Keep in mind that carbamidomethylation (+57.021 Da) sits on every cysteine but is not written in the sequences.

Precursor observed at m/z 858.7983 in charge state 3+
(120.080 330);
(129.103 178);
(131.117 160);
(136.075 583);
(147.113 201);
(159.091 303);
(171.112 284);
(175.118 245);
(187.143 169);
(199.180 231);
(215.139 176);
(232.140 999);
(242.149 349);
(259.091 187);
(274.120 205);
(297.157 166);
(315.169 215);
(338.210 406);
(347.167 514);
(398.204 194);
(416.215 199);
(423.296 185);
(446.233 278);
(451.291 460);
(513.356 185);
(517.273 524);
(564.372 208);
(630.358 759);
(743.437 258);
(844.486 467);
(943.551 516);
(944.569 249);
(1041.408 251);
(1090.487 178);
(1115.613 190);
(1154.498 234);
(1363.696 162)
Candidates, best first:
#1 NSITLTNLNPGTEYIVTIIAVN(deam)GR: probable
Chemical formula: C113H188N30O38
Theoretical neutral mass: 2573.3701 Da
Error: +1.2 ppm
Cleavages seen: 11 of 23
Taxon: Rattus norvegicus
Stretches of unproven order: N1-I3, L5-T6, N7-I15
Ion assignments:
136.075  immonium Y
171.112  internal-AV
175.118  y1
187.143  internal-IT-CO
215.139  internal-IT
232.140  y2
297.157  b3-H2O
315.169  b3
347.167  y3
398.204  b4-H2O
416.215  b4
446.233  y4
517.273  y5
630.358  b6
743.437  y7
844.486  y8
943.551  y9

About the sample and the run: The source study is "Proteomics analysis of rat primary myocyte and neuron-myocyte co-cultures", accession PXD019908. The analysed material came from Rattus norvegicus. Experimental condition: material: neonatal cardiomyocyte and sympathetic neuron co-culture cells; treatment: co-culture with sympathetic stellate neurons. Cleaved with trypsin. The measurements were made on Q Exactive.